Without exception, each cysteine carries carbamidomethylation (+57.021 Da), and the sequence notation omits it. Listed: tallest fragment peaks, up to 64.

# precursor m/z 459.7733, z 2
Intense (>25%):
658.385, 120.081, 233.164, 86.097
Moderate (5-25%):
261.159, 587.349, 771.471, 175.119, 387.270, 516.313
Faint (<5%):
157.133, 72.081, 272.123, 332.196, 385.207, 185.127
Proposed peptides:
* FLAAELVR, 99%
Chemical formula: C43H71N11O11; Theoretical neutral mass: 917.5335 Da; Matched intensity: 100%; Bond coverage: 6 of 7; Protein match: GTPase Era (era, Q88MY4); Location: 195-202; Order not shown by the fragments: L6-V7
Identified fragments: {"y6+": 658.385, "imm(F)": 120.081, "a2+": 233.164, "imm(L/I)": 86.097, "b2+": 261.159, "y5+": 587.349, "y7+": 771.471, "y1+": 175.119, "y3+": 387.270, "y4+": 516.313, "LA-CO internal": 157.133, "imm(V)": 72.081, "AAE internal": 272.123, "b3+": 332.196, "LAAE internal": 385.207, "LA internal": 185.127}

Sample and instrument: Sample origin: Pseudomonas putida KT2440. Proteins were subjected to digestion with trypsin. Instrument: LTQ Orbitrap XL.